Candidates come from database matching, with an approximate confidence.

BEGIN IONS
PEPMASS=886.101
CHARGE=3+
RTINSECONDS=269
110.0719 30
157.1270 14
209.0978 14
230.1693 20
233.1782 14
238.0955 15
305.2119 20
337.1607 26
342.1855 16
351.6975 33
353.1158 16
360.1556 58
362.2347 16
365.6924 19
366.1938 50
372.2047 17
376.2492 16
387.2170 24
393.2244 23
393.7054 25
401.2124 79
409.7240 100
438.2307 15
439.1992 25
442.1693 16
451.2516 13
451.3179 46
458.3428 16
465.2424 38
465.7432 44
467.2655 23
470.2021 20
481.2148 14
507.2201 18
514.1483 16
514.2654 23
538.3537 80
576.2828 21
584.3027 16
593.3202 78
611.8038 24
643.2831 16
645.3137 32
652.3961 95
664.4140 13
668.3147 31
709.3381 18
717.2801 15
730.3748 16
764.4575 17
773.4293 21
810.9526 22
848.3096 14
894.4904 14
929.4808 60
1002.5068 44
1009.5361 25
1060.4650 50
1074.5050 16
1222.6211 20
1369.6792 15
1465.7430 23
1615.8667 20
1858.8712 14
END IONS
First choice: [+304.2071]-SNSHAQPFDFPDDNQNSK[+304.2071]
Assignment confidence: near certain, 99%
Modified residues: a TMTpro tag on the N-terminus and a TMTpro tag on K18
Elemental formula: C102[13C]14H172N28[15N]4O39
Explained intensity: 42%
Cleavages seen: 9 of 17
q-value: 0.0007
Protein match: Gap junction alpha-1 protein (GJA1, P17302)
Protein positions: 328-345
Species: Homo sapiens
Order not fixed by the main ion series: S1-S3, P7-D12, N14-Q15
Explained peaks: {"Imm-H": 110.0719, "tag ion": 305.2119, "int(HAQ)": 337.1607, "int(PFD)": 360.1556, "b4++": 365.6924, "b5++": 401.2124, "y1": 451.3179, "b6++": 465.2424, "b6++ M+1": 465.7432, "int(PFDF)": 507.2201, "y2": 538.3537, "b3": 593.3202, "y3": 652.3961, "b10-H2O++": 709.3381, "b4": 730.3748, "y5": 894.4904, "b6": 929.4808, "y6": 1009.5361}

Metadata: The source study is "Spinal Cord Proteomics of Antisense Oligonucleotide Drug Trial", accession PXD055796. The sample was sourced from Homo sapiens. Conditions of this sample: run type: fraction series; material: spinal cord tissue; extract: high-pH reversed-phase peptide fraction; fraction: 62. Peptides were produced with trypsin as the protease. Setup: Orbitrap Astral, HCD.